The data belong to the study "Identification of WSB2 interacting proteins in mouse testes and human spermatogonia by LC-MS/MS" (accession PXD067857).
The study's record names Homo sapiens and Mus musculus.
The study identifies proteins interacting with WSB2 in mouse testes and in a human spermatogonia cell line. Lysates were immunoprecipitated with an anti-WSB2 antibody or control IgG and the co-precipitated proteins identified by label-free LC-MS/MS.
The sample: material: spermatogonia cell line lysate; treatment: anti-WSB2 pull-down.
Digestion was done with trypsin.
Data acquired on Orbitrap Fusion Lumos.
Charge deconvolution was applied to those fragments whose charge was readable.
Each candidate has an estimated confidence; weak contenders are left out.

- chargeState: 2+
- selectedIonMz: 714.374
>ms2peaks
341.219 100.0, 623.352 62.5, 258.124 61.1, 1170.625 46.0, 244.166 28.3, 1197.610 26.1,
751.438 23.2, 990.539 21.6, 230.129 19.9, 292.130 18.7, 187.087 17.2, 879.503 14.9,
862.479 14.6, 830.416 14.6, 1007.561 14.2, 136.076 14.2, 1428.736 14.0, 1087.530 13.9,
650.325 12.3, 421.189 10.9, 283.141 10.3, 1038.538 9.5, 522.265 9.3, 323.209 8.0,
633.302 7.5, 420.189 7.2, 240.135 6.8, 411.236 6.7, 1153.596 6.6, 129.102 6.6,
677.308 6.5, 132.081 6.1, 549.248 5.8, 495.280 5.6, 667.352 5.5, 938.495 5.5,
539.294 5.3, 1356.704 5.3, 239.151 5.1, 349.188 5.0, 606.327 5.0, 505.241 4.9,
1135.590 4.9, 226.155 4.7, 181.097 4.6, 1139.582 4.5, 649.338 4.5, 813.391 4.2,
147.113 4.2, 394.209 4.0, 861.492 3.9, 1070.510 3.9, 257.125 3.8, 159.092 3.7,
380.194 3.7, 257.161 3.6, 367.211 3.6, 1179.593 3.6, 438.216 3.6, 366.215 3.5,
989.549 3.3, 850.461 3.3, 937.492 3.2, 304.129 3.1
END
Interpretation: AWYQQKPGQPPK (prob. 0.99)
Theoretical neutral mass: 1426.7357 Da | Cleavages seen: 9 of 11
What each peak is: 341.219 [y(3)], 623.352 [y(6)], 258.124 [b(2)], 1170.625 [y(10)], 244.166 [y(2)], 751.438 [y(7)], 990.539 [y(9)-NH3], 230.129 [a(2)], 292.130 [int. YQ], 879.503 [y(8)], 862.479 [y(8)-NH3], 1007.561 [y(9)], 136.076 [immonium Y], 1087.530 [b(9)], 421.189 [b(3)], 283.141 [int. PGQ], 323.209 [y(3)-H2O], 420.189 [int. YQQ], 411.236 [int. QKPG], 1153.596 [y(10)-NH3], 129.102 [y(1)-H2O], 677.308 [b(5)], 549.248 [b(4)], 1356.704 [y(11)], 606.327 [y(6)-NH3], 226.155 [y(2)-H2O], 147.113 [y(1)], 1070.510 [b(9)-NH3], 257.125 [int. QQ], 159.092 [immonium W], 380.194 [int. PGQP], 257.161 [int. QK]